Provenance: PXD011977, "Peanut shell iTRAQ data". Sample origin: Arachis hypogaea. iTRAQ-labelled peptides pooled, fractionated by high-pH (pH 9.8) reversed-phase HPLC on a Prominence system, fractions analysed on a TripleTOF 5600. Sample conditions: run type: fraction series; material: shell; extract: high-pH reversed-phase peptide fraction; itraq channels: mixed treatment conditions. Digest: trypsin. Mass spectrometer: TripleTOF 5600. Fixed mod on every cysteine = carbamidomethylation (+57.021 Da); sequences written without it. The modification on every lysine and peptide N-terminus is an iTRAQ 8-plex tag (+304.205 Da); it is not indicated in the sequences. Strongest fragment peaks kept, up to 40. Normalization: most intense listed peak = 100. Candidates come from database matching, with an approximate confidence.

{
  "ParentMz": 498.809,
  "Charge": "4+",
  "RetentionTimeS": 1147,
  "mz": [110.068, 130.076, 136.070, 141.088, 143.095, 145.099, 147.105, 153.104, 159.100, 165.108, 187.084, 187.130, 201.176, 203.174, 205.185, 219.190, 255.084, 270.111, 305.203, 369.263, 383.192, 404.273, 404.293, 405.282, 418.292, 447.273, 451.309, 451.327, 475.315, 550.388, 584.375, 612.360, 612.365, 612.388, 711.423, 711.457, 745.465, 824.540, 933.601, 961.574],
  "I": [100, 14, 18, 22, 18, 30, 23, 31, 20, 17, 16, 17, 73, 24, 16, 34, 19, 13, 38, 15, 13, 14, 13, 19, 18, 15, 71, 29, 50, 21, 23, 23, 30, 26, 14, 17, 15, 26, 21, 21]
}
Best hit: VAHVLHVPGDIVK (prob. 99%)
Modified residues: only the fixed ones; Calculated mass: 1991.2141 Da; Explained intensity: 27%; Bond coverage: 8 of 12; Measured neutral mass: 1991.207 Da; Order not shown by the fragments: V7-I11
Fragment ions: 270.11 [int(PGD)], 404.27 [b1], 447.27 [int(LHVP)], 451.33 [y1], 475.32 [b2], 550.39 [y2], 584.38 [a3], 612.39 [b3], 711.46 [b4], 824.54 [b5], 933.60 [a6], 961.57 [b6]